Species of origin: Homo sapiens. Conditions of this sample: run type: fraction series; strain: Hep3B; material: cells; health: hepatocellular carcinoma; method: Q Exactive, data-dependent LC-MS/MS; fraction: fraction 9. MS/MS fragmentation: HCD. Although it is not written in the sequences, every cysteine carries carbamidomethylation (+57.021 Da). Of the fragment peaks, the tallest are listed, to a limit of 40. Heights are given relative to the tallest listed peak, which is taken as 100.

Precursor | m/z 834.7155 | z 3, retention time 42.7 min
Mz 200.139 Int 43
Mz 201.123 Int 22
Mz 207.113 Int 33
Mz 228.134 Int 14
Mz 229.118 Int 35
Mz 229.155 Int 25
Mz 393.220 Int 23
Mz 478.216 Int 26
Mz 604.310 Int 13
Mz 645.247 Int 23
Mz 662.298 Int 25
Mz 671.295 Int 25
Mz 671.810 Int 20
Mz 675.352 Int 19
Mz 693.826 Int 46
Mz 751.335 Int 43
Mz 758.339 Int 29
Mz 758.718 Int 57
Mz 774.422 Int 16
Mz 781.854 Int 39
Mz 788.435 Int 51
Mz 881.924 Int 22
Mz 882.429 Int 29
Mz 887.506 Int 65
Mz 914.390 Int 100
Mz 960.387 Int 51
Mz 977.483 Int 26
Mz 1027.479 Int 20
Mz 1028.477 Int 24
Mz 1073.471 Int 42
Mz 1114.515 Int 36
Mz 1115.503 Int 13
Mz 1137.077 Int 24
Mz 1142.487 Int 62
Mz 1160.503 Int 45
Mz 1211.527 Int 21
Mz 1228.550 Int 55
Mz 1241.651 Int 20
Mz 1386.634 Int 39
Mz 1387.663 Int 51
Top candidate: ACEHFISDLSINSLYCLSDEK at M+1 (very likely)
Elemental formula: C107H165N27O38S2
Calculated monoisotopic mass: 2500.1250 Da
Protein match: Lysine-specific demethylase 2A (KDM2A, Q9Y2K7)
Order taken from the database: A1-F5, S7-D8, C16-L17, S18-K21
Fragment annotation:
200.139  int(IN-CO)
201.123  int(IS)
228.134  int(IN)
229.118  int(DL)
478.216  y4
645.247  b5
751.335  y6
758.339  b6
914.390  y7
960.387  b8
1027.479  y8
1028.477  y8 M+1
1073.471  b9
1114.515  y9
1142.487  b10-H2O
1160.503  b10
1211.527  y10-NH3
1228.550  y10